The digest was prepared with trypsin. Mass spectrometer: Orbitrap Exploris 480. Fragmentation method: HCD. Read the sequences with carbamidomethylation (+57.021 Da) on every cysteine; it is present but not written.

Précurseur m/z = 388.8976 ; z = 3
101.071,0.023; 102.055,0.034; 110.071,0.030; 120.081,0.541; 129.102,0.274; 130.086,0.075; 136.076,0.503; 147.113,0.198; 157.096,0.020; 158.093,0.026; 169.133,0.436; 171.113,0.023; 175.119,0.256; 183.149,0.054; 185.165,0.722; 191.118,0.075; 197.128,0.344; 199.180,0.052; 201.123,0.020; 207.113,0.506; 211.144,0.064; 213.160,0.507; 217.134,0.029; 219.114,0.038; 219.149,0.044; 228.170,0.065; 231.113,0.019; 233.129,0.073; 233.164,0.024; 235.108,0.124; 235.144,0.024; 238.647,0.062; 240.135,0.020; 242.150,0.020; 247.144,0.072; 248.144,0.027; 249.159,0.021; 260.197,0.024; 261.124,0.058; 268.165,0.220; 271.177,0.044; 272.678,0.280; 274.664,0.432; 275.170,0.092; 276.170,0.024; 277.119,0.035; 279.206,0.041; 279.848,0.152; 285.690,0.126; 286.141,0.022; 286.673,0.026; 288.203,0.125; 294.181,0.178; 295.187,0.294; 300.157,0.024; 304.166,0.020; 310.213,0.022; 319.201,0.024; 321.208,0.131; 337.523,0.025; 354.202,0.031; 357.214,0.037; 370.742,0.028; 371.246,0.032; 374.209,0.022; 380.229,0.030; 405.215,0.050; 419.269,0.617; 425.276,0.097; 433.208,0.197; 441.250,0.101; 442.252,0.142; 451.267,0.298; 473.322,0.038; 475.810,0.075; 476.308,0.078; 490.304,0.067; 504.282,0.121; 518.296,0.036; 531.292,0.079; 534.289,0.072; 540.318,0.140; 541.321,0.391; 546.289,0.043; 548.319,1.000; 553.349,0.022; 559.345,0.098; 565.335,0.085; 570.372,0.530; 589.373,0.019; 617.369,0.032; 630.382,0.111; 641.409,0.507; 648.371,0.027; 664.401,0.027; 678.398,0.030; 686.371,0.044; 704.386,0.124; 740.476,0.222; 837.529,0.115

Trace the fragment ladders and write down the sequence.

Precursor at m/z 388.8976 and 3+, hence neutral mass 1163.671 Da.

y-ion series, C-terminus onward, starting at 19.018 (water plus a proton):
y1 175.119: +156.101 = R
y2 288.203: +113.084 = L/I
y3 451.267: +163.064 = Y
y4 548.319: +97.052 = P
End of the y ladder to MH+: 616.36 = an open gap

Reading the b ions from the N-terminus, with a proton (1.007) as the start:
b2 228.170: +227.163 = a mass that would fit K + V
b3 357.214: +129.044 = E
b4 504.282: +147.068 = F
b5 617.369: +113.087 = L/I

These singly charged ions give only part of the sequence: <gap 227.163>EFLPYLR. L = Leu or Ile.

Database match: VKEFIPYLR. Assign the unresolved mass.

VK accounts for the 227.163 gap (calc. 227.163).
Its calculated mass is 1163.670 Da, and the precursor gives 1163.671.

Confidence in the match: 99%
Ion assignments: 102.055 = imm(E); 120.081 = imm(F); 136.076 = imm(Y); 158.093 = y1-17; 175.119 = y1; 211.144 = b2-17; 228.170 = b2; 271.177 = y2-17; 274.664 = y4^2+; 288.203 = y2; 357.214 = b3; 374.209 = int IPY; 405.215 = int KEF; 451.267 = y3; 504.282 = b4; 518.296 = int KEFI; 531.292 = y4-17; 548.319 = y4; 589.373 = a5; 617.369 = b5
Likely co-fragmented peptide: LVIPVAPGLKR/3 at m/z 388.26, with 213.160 = b2; 473.322 = y4; 570.372 = y5; 641.409 = y6; 740.476 = y7; 837.529 = y8